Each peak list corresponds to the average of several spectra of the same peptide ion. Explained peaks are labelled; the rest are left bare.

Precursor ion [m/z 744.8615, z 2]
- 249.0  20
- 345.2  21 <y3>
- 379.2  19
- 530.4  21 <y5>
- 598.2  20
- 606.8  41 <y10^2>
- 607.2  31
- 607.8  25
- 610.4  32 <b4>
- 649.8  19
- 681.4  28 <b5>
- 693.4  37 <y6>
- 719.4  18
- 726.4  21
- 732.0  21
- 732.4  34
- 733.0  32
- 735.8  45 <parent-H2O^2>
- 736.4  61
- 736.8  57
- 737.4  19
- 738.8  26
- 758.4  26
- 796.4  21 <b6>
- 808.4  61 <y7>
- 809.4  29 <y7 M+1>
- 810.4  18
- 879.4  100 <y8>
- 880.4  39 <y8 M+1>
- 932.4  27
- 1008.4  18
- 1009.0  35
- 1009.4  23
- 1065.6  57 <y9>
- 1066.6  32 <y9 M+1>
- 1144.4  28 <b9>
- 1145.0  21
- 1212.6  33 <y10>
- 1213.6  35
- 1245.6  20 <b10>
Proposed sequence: YLFWADYGQTPK
Conf.: confident
Chemical formula: C73H97N15O19
Monoisotopic mass: 1487.7085 Da
Bonds covered: 8 of 11

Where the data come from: Derived from Danio rerio. The peptide ions were fragmented by CID. Fragment masses are of low resolution, good to about 0.5 m/z.